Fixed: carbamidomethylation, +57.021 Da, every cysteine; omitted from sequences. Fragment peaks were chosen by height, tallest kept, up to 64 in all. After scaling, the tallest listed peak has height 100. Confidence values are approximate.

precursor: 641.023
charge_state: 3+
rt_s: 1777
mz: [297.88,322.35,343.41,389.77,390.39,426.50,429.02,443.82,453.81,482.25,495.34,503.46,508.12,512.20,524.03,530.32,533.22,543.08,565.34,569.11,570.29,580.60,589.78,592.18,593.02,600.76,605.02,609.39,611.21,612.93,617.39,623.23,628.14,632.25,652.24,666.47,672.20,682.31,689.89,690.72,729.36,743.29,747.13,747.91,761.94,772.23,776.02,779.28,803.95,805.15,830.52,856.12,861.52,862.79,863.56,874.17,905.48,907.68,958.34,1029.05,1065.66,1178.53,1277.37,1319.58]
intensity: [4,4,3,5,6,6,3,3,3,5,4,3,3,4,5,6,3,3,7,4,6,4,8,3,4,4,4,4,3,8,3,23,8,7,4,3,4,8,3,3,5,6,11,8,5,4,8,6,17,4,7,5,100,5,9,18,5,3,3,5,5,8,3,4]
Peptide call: AKDIDTVITGQITGHPVR
Confidence in the match: 0.99
Other candidates: none close
Formula: C83H141N25O27
Calculated monoisotopic mass: 1920.0429 Da
Explained intensity: 46%
Backbone bonds with an ion: 12 of 17
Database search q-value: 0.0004
Species: Trichococcus patagoniensis
Explained peaks:
  508.12 y4
  533.22 y10^2
  543.08 b5
  565.34 y5
  589.78 y11^2
  628.14 b12^2
  689.89 y13^2
  743.29 b7
  747.13 y14^2
  776.02 b15^2
  779.28 y7
  803.95 y15^2
  861.52 y16^2
  874.17 b17^2
  1178.53 y11

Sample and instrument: This sample is of Trichococcus patagoniensis origin. Sample conditions: strain: DSM 18806T; material: cells; treatment: growth at 30 °C; extract: French press lysate, in-gel tryptic digest; fraction: gel slice c. Protein cleavage by trypsin. Spectra were acquired by CID fragmentation; the instrument was LTQ Orbitrap. Fragment masses are of low resolution, good to about 0.5 m/z.